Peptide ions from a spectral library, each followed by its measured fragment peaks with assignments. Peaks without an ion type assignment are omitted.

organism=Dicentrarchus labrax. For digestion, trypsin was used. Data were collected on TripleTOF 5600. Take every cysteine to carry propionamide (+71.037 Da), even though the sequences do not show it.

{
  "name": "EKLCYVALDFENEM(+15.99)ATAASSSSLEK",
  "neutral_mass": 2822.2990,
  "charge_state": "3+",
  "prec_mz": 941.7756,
  "peaks": [[980.495, 100, "y10"], [808.402, 85, "y8"], [879.441, 74, "y9"], [737.372, 72, "y7"], [1051.526, 54, "y11"], [991.516, 33, "b8"], [1106.561, 31, "b9"], [1198.552, 25, "y12"], [650.336, 23, "y6"], [789.392, 21, "b6-H2O"], [807.403, 20, "b6"], [1253.620, 19, "b10"], [878.435, 17, "b7"], [1382.675, 17, "b11"], [1496.718, 17, "b12"], [1008.456, 14, "b17^2+"], [920.438, 14, "p-CH4SO^3+"], [1327.619, 14, "y13"], [476.267, 13, "y4"], [371.223, 9, "b3"], [935.779, 9, "p-H2O^3+"], [240.130, 8, "b2-H2O"], [120.082, 8, "imm F"], [391.130, 8, "int. NEM(+15.99)"], [437.183, 8, "int. CYV"], [545.280, 8, "b4"], [599.781, 8, "y12^2+"], [886.908, 8, "b14^2+"], [860.431, 7, "b7-H2O"]]
}
Confidence in the match: 99%